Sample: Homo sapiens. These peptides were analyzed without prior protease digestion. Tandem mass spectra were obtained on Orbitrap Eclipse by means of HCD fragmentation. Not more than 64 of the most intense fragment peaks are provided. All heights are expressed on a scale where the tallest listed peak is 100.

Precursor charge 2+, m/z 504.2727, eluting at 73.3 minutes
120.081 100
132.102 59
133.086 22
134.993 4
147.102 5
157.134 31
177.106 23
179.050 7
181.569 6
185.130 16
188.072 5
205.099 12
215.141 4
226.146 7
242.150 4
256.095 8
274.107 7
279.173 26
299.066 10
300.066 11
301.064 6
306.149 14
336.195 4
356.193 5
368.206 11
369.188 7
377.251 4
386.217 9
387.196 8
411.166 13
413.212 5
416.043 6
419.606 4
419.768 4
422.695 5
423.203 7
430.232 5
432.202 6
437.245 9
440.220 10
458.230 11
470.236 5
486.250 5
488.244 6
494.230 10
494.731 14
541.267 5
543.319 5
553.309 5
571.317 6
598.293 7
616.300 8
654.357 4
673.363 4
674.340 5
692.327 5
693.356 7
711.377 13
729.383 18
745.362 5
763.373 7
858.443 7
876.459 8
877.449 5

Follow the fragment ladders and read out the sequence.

Taking the precursor at m/z 504.2727 with its charge of 2+, we get a neutral mass of 1006.531 Da.

y series, read from the C-terminus, starting from water plus a proton (19.018):
y1 132.102: +113.084 = L/I
y2 279.173: +147.071 = F
y3 336.195: +57.022 = G
y4 437.245: +101.050 = T
MH+ - last y ion: 570.29 = an unassigned stretch

b series read N-terminus first; origin at a proton (1.007):
b2 185.130: +184.123 = tentatively A + L/I, order unknown
b3 242.150: +57.020 = G
b5 458.230: +216.080 = tentatively D + T, or E + S, order unknown
b6 571.317: +113.087 = L/I
b8 729.383: +158.066 = tentatively A + S, or G + T, order unknown
b9 876.459: +147.076 = F
Final b -> MH+ less water: 113.07 = L/I

Partial sequence: [gap 184.123]G[gap 216.080]LTGFL. L = Leu or Ile.

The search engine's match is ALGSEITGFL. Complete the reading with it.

184.123 = AL (calculated 184.121)
216.080 = SE (calculated 216.075)
Peptide mass: 1006.534 Da (calculated).

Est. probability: 0.99
Fragment annotation:
120.081: imm(F)
132.102: y1
157.134: a2
177.106: int(GF-CO)
185.130: b2
205.099: int(GF)
215.141: int(IT)
242.150: b3
256.095: int(GSE-H2O)
274.107: int(GSE)
279.173: y2
306.149: int(TGF)
336.195: y3
430.232: a5
437.245: y4
440.220: b5-H2O
458.230: b5
543.319: a6
553.309: b6-H2O
571.317: b6
654.357: b7-H2O
711.377: b8-H2O
729.383: b8
858.443: b9-H2O
876.459: b9